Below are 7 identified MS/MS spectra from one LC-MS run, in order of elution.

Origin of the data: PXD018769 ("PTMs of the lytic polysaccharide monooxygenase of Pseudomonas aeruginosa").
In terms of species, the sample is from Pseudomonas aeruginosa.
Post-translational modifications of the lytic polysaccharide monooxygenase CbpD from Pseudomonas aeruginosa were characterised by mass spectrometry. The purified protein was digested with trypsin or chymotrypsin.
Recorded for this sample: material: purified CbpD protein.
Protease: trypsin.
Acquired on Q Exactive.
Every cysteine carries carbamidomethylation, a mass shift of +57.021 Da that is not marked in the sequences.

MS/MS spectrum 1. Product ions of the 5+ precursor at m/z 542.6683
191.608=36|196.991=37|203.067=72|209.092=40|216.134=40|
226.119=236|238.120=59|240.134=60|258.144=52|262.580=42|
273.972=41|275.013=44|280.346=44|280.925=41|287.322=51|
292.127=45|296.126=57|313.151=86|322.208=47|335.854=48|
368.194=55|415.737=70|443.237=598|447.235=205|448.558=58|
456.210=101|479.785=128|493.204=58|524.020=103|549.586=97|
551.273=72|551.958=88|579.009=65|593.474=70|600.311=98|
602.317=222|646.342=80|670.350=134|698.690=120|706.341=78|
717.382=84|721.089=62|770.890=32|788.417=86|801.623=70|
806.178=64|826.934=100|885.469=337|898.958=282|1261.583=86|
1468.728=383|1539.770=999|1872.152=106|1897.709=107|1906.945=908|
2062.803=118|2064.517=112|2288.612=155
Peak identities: 203.067 -> b2, 226.119 -> int PQ, 240.134 -> int GSL-H2O, 258.144 -> int GSL, 313.151 -> int PQS, 447.235 -> y11+++, 479.785 -> y8++, 670.350 -> y11++, 826.934 -> y14++, 898.958 -> y16++, 1468.728 -> y12, 1539.770 -> y13, 1906.945 -> y17-H2O
Best candidate: SDTPQSPAQGSLAEHDEARPMRTVK isolated at M+1
ID confidence: 0.90
Cleavages seen: 7 of 24

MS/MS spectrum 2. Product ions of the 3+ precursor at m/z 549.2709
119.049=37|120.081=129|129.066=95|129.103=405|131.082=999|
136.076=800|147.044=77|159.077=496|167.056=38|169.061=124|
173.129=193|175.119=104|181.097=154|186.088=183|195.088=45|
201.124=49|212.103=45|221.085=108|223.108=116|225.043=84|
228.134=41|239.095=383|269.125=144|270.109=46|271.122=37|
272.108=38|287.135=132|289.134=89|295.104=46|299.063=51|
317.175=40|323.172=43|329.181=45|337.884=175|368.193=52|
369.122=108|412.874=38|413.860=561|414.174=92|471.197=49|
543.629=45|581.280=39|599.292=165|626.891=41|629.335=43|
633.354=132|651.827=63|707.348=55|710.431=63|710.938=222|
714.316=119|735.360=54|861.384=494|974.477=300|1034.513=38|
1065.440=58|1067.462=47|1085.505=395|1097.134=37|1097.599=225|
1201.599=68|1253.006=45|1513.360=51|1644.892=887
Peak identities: 120.081 -> imm F, 131.082 -> a2, 159.077 -> b2, 269.125 -> int GQT-H2O, 287.135 -> int GQT, 329.181 -> int QTV, 414.174 -> y5, 471.197 -> y6, 581.280 -> y7-H2O, 599.292 -> y7, 651.827 -> y13++, 707.348 -> y14-NH3++, 714.316 -> y8, 735.360 -> y15-H2O++, 861.384 -> y9, 974.477 -> y10, 1085.505 -> y11-NH3, 1201.599 -> y12
Best candidate: SAGQTVQLFDKGHGSGG
ID confidence: 0.85
Runners-up: SAQGTVQLFDKGHGSGG (0.10)
The order of two neighbouring residues is in doubt.
Cleavages seen: 9 of 16

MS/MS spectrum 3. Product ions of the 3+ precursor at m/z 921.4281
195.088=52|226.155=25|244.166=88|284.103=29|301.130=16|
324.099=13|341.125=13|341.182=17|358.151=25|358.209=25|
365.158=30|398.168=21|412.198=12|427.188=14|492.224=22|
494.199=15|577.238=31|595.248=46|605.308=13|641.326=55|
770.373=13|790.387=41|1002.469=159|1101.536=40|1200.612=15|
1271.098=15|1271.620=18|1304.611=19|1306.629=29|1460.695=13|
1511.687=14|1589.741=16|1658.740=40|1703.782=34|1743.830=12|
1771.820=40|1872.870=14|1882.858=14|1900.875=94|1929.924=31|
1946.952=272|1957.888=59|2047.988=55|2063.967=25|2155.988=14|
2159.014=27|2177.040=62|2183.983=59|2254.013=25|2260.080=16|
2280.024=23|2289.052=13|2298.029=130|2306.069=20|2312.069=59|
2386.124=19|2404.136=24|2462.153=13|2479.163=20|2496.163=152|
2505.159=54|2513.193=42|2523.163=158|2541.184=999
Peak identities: 284.103 -> b2-NH3, 301.130 -> b2, 341.125 -> b3-NH3, 358.151 -> b3, 398.168 -> int PDGQ, 492.224 -> y5, 605.308 -> y6, 790.387 -> y8, 1002.469 -> y10, 1101.536 -> y11, 1200.612 -> y12, 2063.967 -> y21, 2289.052 -> y23-NH3, 2306.069 -> y23, 2462.153 -> y25
Best candidate: WNGVNQGNANGNHQAVVPDGQLCGAGK
ID confidence: 0.90
Cleavages seen: 10 of 26

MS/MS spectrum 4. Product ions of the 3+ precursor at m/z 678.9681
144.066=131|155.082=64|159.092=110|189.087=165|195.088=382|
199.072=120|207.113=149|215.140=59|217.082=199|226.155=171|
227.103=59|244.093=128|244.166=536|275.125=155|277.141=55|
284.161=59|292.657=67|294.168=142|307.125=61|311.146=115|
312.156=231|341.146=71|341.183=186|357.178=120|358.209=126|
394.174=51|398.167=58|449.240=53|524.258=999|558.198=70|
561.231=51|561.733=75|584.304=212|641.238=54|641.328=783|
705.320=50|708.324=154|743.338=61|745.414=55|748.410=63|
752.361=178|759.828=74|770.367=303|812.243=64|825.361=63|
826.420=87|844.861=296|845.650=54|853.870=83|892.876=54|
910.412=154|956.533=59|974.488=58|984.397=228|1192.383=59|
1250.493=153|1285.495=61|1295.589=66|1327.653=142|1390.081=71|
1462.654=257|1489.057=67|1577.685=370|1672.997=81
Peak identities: 189.087 -> a2, 199.072 -> b2-H2O, 217.082 -> b2, 312.156 -> b3-H2O, 357.178 -> int LQD, 524.258 -> y4, 561.231 -> y9++, 844.861 -> y14-NH3++, 984.397 -> y8, 1250.493 -> y10, 1462.654 -> y12, 1577.685 -> y13
Best candidate: DTLQDLVEHCQGDHRPD
ID confidence: 0.90
Cleavages seen: 7 of 16

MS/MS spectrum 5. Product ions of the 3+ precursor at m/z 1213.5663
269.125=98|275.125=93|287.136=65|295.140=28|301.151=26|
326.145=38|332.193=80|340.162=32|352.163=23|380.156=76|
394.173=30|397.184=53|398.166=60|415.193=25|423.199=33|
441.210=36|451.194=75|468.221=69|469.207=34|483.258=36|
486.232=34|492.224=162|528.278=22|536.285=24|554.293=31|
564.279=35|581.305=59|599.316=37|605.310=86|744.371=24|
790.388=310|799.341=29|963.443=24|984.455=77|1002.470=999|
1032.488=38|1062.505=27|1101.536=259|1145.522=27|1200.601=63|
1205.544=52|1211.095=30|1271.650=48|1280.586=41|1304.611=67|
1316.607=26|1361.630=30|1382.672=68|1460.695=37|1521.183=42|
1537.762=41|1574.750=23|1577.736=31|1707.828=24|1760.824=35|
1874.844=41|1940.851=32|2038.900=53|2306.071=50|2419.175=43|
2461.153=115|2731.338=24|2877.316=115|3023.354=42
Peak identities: 269.125 -> b4-H2O, 287.136 -> b4, 301.151 -> int TQA, 332.193 -> y4, 397.184 -> b5-H2O, 398.166 -> b5-NH3, 415.193 -> b5, 468.221 -> b6-H2O, 469.207 -> b6-NH3, 486.232 -> b6, 492.224 -> y5, 581.305 -> b7-H2O, 599.316 -> b7, 605.310 -> y6, 744.371 -> b8-H2O, 790.388 -> y8, 984.455 -> y10-H2O, 1002.470 -> y10, 1032.488 -> y21++, 1101.536 -> y11, 1200.601 -> y12, 1271.650 -> y13, 1382.672 -> y14-NH3, 1707.828 -> y17, 2306.071 -> y23, 2877.316 -> y28, 3023.354 -> y29-NH3
Best candidate: AGGTQALYDWNGVNQGNANGNHQAVVPDGQLCGAGK
ID confidence: 0.90
Cleavages seen: 16 of 35

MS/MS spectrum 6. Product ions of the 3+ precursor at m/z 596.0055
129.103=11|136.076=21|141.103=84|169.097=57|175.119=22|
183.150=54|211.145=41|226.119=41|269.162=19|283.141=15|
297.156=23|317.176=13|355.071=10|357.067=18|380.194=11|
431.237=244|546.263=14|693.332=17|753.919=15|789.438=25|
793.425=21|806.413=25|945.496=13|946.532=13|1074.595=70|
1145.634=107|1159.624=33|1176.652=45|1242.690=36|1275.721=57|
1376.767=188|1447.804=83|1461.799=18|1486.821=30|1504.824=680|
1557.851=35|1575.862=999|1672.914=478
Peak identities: 141.103 -> int PA-CO, 169.097 -> int PA, 175.119 -> y1, 183.150 -> a2, 211.145 -> b2, 226.119 -> int PAG, 297.156 -> int PAGA, 431.237 -> y4, 546.263 -> y5, 693.332 -> y6, 806.413 -> y7, 945.496 -> y8-NH3, 1159.624 -> y10-NH3, 1176.652 -> y10, 1275.721 -> y11, 1376.767 -> y12, 1447.804 -> y13, 1486.821 -> y14-H2O, 1504.824 -> y14, 1557.851 -> y15-H2O, 1575.862 -> y15, 1672.914 -> y16
Best candidate: LPAGATVTLRLFDAQGR
ID confidence: 0.99
Cleavages seen: 12 of 16

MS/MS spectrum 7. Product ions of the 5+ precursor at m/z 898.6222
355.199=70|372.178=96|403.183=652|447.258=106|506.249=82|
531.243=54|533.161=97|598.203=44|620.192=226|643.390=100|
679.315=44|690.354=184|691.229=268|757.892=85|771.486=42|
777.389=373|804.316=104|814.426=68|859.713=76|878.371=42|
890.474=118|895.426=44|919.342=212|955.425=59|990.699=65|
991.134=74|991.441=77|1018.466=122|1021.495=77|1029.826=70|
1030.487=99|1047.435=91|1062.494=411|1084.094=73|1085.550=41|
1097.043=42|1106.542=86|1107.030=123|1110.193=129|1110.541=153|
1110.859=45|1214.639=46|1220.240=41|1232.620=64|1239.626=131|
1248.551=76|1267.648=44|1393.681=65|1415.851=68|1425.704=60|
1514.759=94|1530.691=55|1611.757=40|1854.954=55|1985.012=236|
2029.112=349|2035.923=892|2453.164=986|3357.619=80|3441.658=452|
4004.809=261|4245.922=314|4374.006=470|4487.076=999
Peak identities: 372.178 -> b3, 506.249 -> int DHRP, 533.161 -> y4, 620.192 -> y5, 679.315 -> y17+++, 691.229 -> y6, 757.892 -> b13++, 804.316 -> y7, 814.426 -> b14++, 878.371 -> y22+++, 919.342 -> y8, 1018.466 -> y17++, 1047.435 -> y9, 1110.193 -> b28+++, 1248.551 -> y21++, 1514.759 -> b13, 1530.691 -> y13, 2035.923 -> y17, 2453.164 -> b21, 3441.658 -> b29, 4245.922 -> y36
Best candidate: IEELSTLRDTLQDLVEHCQGDHRPDCPILKDLASGCCH isolated at M+1
ID confidence: 0.85
Cleavages seen: 15 of 37